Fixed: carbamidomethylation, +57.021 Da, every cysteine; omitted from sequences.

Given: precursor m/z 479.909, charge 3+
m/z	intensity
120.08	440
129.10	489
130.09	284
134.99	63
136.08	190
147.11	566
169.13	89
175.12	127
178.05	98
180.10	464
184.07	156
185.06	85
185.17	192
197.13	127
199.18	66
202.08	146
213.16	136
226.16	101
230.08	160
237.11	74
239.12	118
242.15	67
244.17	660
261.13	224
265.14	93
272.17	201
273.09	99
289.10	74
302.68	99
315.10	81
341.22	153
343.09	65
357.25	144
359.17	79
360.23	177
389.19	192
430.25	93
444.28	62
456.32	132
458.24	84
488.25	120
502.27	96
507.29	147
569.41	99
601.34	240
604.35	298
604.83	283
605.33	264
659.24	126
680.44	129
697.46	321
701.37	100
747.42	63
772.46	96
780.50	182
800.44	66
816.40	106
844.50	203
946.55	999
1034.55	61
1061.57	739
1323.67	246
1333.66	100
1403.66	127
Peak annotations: 147.11 (y1) | 360.23 (y4) | 507.29 (y5) | 604.35 (y6) | 302.68 (y6^2+) | 946.55 (y9) | 1061.57 (y10) | 604.83 (y11^2+) | 1323.67 (y12) | 230.08 (b2) | 129.10 (y1-H2O) | 130.09 (y1-NH3) | 202.08 (a2) | 359.17 (internal DSR) | 458.24 (internal DSRV) | 120.08 (immonium F)
Best match: NDFDSRVPFGGVK (very strong)
Mods: none; Elemental formula: C64H96N18O20; Calculated mass: 1436.7048 Da; Bond coverage: 8 of 12; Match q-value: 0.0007; Precursor neutral mass: 1436.705 Da; Cleavage: one end was not made by the enzyme

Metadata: Species listed for the study: Chlamydomonas reinhardtii and Saccharomyces cerevisiae. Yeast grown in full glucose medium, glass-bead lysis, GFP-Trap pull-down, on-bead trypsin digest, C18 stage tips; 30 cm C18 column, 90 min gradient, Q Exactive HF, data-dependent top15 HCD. Sample details: material: cell lysate; medium: full medium with 2% glucose; extract: GFP-Trap co-immunoprecipitation, on-bead tryptic digest. Protease: trypsin. MS used: Q Exactive HF. Fragments with a clear isotope pattern were recalculated as singly charged ions.